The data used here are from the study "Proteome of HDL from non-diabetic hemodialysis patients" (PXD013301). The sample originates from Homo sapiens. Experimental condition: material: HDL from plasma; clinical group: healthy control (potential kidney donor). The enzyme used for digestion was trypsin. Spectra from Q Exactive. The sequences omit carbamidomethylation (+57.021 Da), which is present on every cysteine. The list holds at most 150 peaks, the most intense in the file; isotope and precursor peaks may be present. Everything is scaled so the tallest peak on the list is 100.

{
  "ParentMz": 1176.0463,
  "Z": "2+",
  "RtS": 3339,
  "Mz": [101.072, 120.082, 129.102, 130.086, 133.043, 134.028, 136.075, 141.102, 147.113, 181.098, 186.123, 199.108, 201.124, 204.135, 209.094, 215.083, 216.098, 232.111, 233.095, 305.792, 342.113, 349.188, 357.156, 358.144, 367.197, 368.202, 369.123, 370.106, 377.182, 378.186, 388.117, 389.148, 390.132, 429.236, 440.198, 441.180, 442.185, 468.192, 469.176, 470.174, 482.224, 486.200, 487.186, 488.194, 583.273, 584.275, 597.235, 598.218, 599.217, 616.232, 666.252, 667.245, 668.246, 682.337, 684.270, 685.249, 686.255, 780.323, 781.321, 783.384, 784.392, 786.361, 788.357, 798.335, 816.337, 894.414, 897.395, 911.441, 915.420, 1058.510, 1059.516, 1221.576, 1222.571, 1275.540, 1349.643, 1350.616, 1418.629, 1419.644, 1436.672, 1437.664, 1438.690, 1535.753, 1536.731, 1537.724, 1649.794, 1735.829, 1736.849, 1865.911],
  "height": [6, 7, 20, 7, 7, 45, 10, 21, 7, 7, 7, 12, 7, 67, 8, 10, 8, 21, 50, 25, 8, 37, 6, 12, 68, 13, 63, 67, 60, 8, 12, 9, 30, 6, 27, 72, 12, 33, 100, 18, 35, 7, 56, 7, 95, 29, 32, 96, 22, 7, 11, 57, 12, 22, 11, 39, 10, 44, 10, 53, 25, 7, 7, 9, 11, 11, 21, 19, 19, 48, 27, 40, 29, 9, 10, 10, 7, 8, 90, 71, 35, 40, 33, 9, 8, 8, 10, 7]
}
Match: unidentified
Precursor neutral mass: 2350.078 Da